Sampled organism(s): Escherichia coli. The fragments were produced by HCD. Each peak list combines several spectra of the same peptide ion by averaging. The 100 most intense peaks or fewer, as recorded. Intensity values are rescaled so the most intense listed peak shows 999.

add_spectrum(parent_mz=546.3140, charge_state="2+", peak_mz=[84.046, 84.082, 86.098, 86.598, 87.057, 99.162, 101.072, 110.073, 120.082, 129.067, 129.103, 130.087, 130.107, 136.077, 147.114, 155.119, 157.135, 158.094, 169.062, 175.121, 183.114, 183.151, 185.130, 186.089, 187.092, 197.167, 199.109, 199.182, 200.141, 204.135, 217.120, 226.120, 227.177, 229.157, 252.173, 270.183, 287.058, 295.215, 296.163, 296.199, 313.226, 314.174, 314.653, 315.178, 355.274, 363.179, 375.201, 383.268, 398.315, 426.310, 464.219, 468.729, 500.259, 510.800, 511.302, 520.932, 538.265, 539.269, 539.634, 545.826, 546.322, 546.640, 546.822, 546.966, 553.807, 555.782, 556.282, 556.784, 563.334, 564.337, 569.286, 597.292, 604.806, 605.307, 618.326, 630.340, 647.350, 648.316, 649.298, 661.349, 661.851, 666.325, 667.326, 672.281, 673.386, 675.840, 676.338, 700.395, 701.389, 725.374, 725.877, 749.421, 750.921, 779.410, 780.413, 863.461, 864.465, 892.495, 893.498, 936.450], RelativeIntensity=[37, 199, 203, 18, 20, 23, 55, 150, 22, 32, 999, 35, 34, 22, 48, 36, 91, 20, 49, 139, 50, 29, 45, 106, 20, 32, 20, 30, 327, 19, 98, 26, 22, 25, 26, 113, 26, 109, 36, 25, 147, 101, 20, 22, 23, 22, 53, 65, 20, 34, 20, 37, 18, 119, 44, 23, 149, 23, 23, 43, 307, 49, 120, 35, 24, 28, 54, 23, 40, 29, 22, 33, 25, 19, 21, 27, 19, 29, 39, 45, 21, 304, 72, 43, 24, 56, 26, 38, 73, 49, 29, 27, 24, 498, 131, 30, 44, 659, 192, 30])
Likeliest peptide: AKLLQYAER [very strong, 99%]
Theoretical neutral mass: 1090.6135 Da
Share of listed intensity explained: 54%
Cleavages seen: 7 of 8
Protein: NADPH-dependent aldehyde reductase YqhD (yqhD, Q46856)
Species: Escherichia coli
Order not fixed by the main ion series: A7-E8
Peaks accounted for:
84.05,E-H2O immonium
84.08,K-NH3 immonium
86.10,L/I immonium
101.07,Q immonium
136.08,Y immonium
158.09,y1-NH3
175.12,y1
183.11,b2-NH3
199.18,int LL-CO
200.14,b2
227.18,int LL
295.22,b3-H2O
296.20,b3-NH3
313.23,b3
355.27,int KLL
375.20,y3
398.32,a4
426.31,b4
510.80,y8^2+
511.30,y8^2+ isotope
538.27,y4
539.27,y4 isotope
546.32,p^2+
546.82,p^2+ isotope
648.32,y5-H2O
649.30,y5-NH3
666.33,y5
667.33,y5 isotope
779.41,y6
780.41,y6 isotope
892.50,y7
893.50,y7 isotope